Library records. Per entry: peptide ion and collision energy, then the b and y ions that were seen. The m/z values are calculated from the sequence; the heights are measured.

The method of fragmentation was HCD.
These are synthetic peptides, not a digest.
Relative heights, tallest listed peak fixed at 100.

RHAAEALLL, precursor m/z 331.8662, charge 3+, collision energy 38
132.102 → 39.2 y(1) | 183.106 → 14.0 b(3)^2 | 218.624 → 13.5 b(4)^2 | 283.146 → 16.9 b(5)^2
294.167 → 14.6 b(2) | 318.664 → 4.8 b(6)^2 | 365.204 → 17.3 b(3) | 436.242 → 19.3 b(4)
565.284 → 100.0 b(5) | 636.321 → 28.8 b(6)

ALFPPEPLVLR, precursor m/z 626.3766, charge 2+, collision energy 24
175.119 → 0.2 y(1) | 185.128 → 5.0 b(2) | 288.203 → 0.4 y(2) | 332.197 → 4.9 b(3)
387.271 → 0.1 y(3) | 412.255 → 1.9 y(7)^2 | 429.250 → 1.2 b(4) | 460.782 → 100.0 y(8)^2
534.316 → 18.0 y(9)^2 | 597.408 → 1.6 y(5) | 655.345 → 0.2 b(6) | 726.451 → 0.5 y(6)
823.504 → 11.9 y(7) | 920.556 → 23.6 y(8) | 964.550 → 0.2 b(9) | 1067.625 → 1.8 y(9)

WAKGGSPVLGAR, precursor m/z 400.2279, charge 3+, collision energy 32
175.119 → 24.8 y(1) | 208.634 → 2.8 y(4)^2 | 222.124 → 0.2 b(4)^2 | 246.156 → 3.6 y(2)
258.124 → 2.7 b(2) | 294.150 → 0.8 b(6)^2 | 303.178 → 58.1 y(3) | 306.695 → 2.9 y(6)^2
342.677 → 8.4 b(7)^2 | 378.722 → 0.6 y(8)^2 | 386.219 → 1.0 b(3) | 416.262 → 100.0 y(4)
443.240 → 0.7 b(4) | 471.280 → 1.4 y(10)^2 | 500.262 → 0.9 b(5) | 506.799 → 0.2 y(11)^2
515.330 → 15.0 y(5) | 587.294 → 18.2 b(6) | 612.383 → 3.9 y(6) | 684.346 → 0.7 b(7)
699.415 → 0.3 y(7) | 756.436 → 0.9 y(8) | 783.415 → 3.4 b(8) | 813.458 → 3.4 y(9)

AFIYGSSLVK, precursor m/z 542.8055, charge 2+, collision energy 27
147.113 → 3.6 y(1) | 219.113 → 79.2 b(2) | 246.181 → 2.6 y(2) | 332.197 → 24.2 b(3)
359.265 → 1.0 y(3) | 377.211 → 1.4 y(7)^2 | 433.753 → 17.0 y(8)^2 | 446.297 → 1.9 y(4)
495.260 → 1.4 b(4) | 507.287 → 2.2 y(9)^2 | 533.329 → 4.3 y(5) | 552.282 → 0.3 b(5)
590.351 → 50.6 y(6) | 639.314 → 0.2 b(6) | 726.346 → 0.2 b(7) | 753.414 → 100.0 y(7)
839.430 → 0.2 b(8) | 866.498 → 51.1 y(8) | 938.498 → 0.3 b(9) | 1013.567 → 0.8 y(9)